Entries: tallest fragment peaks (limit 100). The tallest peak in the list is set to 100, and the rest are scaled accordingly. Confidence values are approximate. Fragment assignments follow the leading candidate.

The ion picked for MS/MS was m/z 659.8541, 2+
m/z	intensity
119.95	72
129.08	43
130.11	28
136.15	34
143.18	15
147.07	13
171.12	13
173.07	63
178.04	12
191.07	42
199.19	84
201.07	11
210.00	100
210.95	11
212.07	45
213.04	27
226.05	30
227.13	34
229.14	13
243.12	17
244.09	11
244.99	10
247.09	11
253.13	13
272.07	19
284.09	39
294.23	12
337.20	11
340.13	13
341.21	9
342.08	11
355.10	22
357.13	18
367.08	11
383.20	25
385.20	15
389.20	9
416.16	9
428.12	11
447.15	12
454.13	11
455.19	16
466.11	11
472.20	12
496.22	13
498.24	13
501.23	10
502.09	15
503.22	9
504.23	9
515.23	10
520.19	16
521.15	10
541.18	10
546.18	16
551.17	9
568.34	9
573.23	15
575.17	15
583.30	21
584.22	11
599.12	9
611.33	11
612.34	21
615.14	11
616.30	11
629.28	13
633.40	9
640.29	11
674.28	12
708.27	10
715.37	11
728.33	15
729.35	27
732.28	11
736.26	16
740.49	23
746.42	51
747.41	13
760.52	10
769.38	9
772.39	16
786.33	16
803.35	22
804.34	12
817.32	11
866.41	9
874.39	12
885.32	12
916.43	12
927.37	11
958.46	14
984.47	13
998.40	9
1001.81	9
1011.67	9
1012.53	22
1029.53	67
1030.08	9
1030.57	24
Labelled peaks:
119.95: y1+ +T
191.07: y2+ +A
573.23: y6+
736.26: y7+ +Y
227.13: b2+ +LL
341.21: b3+ +N
455.19: b4+ +N
583.30: b5+ +K
746.42: b6+ +Y
958.46: b8+ +PD
1029.53: b9+ +A
728.33: b6-H2O+
729.35: b6-NH3+
199.19: a2+
136.15: imm Y
747.41: b6+ isotope
Candidate: LLNNKYPDAVAT (very high)
Calculated monoisotopic mass: 1317.6929 Da | Mass error: +0.6 ppm | Intensity explained: 28% | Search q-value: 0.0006 | Observed mass: 1317.694 Da | Specificity: one end was not made by the enzyme | Residues the ladder does not order: P7-D8

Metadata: Proteins were subjected to digestion with trypsin. Fragmentation by HCD. Expect fragment mass errors of up to 0.5 m/z.